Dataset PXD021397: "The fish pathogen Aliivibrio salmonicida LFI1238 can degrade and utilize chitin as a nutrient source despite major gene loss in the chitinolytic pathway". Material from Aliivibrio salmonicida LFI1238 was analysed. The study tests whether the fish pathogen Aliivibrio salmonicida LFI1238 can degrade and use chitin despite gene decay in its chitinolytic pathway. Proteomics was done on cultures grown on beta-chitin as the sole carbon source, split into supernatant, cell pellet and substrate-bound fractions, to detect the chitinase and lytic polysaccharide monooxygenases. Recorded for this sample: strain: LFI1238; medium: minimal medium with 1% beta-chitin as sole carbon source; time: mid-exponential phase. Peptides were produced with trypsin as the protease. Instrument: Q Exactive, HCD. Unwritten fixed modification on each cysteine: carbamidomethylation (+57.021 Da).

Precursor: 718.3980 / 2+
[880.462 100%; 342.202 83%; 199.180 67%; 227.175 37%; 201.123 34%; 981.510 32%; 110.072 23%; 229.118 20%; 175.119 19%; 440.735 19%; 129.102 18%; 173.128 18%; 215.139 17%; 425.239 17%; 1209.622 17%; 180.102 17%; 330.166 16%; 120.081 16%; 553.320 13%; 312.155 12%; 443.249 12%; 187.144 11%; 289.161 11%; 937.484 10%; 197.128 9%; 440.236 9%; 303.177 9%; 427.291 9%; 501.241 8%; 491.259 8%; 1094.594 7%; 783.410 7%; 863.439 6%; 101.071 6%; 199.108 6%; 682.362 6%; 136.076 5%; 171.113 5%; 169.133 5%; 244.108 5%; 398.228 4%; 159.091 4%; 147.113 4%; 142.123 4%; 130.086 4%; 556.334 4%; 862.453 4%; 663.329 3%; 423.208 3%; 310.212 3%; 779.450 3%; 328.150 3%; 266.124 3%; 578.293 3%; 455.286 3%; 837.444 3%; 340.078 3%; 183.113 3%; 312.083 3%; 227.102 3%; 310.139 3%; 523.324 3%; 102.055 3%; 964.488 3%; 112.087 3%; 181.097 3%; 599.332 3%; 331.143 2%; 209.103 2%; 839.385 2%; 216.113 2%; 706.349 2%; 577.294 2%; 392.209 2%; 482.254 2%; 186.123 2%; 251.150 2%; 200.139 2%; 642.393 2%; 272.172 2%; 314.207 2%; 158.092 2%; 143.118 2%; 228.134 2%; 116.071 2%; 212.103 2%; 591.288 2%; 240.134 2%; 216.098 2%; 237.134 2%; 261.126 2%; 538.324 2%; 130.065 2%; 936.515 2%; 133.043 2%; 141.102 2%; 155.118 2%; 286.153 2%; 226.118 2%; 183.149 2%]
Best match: ILDITPTELHQR
Estimated probability: 99%
Close rivals: n/a
Mods: none; Molecular formula: C63H106N18O20; Calculated mass: 1434.7831 Da; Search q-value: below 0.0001; Residues whose order the peaks leave open: none
Fragment ions: y7 = 880.462 | b3 = 342.202 | a2 = 199.180 | b2 = 227.175 | int(LD-CO) = 201.123 | y8 = 981.510 | imm(H) = 110.072 | int(LD) = 229.118 | y1 = 175.119 | y7 2+ = 440.735 | int(IT) = 215.139 | y10 = 1209.622 | int(DIT) = 330.166 | y4 = 553.320 | int(DIT-H2O) = 312.155 | int(LDIT) = 443.249 | int(IT-CO) = 187.144 | int(IT-H2O) = 197.128 | y3 = 440.236 | y2 = 303.177 | a4 = 427.291 | y8 2+ = 491.259 | y9 = 1094.594 | y6 = 783.410 | y7-NH3 = 863.439 | imm(Q) = 101.071 | int(TP) = 199.108 | y5 = 682.362 | int(TP-CO) = 171.113 | b5 = 556.334 | y7-H2O = 862.453 | y3-NH3 = 423.208 | int(PTE) = 328.150 | int(HQ) = 266.124 | int(PTELH) = 578.293 | b4 = 455.286 | int(PTE-H2O) = 310.139 | imm(E) = 102.055 | y8-NH3 = 964.488 | imm(R-NH3) = 112.087 | int(TP-H2O) = 181.097 | int(PTELHQ) = 706.349 | y6 2+ = 392.209 | y8-H2O 2+ = 482.254 | int(LH) = 251.150 | a3 = 314.207 | y1-NH3 = 158.092 | b5-H2O = 538.324 | y2-NH3 = 286.153